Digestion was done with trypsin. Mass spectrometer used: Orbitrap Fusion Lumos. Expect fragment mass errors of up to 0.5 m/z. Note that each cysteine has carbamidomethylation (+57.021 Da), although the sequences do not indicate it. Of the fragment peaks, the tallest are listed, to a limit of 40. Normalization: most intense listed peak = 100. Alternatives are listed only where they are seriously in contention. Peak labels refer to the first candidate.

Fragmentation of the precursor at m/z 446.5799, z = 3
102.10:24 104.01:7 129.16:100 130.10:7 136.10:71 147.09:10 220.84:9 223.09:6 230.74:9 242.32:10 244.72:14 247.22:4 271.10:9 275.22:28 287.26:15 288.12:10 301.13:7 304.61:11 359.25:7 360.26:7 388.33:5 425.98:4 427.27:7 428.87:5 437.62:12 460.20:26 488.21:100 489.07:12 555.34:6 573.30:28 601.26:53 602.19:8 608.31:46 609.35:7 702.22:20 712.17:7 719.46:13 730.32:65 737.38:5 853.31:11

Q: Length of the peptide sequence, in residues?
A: Peptide length = 11 residues.

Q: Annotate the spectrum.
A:
- y1 +K, 147.09
- y2 +K, 275.22
- y3 +L, 388.33
- y4 2+ +G, 223.09
- y5 +Y, 608.31
- y5 2+, 304.61
- y6 +E, 737.38
- y7 2+ +L, 425.98
- b3 +MRA, 359.25
- b4 +E, 488.21
- b4 2+, 244.72
- b5 +L, 601.26
- b5 2+, 301.13
- b6 +E, 730.32
- y1-H2O, 129.16
- y4-H2O, 427.27
- y6-H2O 2+, 360.26
- b2-NH3, 271.10
- a4, 460.20
- immonium Y, 136.10
- b4 13C, 489.07
- b5 13C, 602.19
- y5 13C, 609.35

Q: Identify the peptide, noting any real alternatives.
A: MRAELEYGLKK 0.99